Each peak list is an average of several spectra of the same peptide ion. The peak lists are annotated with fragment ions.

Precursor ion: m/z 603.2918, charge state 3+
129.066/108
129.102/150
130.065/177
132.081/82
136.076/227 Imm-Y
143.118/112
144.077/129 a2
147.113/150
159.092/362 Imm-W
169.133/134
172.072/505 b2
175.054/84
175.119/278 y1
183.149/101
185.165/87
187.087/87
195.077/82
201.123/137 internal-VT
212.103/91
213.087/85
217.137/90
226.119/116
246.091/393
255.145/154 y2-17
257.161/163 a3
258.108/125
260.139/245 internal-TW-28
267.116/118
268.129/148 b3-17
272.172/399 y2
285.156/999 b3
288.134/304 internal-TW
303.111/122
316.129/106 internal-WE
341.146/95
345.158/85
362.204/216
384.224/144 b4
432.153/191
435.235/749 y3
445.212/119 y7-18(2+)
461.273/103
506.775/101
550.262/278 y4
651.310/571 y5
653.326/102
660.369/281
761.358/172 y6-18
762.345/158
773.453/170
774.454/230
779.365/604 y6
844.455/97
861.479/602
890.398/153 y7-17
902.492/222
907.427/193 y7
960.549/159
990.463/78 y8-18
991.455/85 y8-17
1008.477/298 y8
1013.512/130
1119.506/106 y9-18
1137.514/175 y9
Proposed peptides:
#1 NGLVTWETQQTDYPR (0.99)
Elemental formula: C79H118N22O27; From protein: Respiratory nitrate reductase 1 alpha chain (narG, P09152); Position in protein: 66-80; Species: Escherichia coli; Order taken from the database: N1-G2, T5-W6

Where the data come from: This sample is of Escherichia coli origin. Fragmentation method: HCD.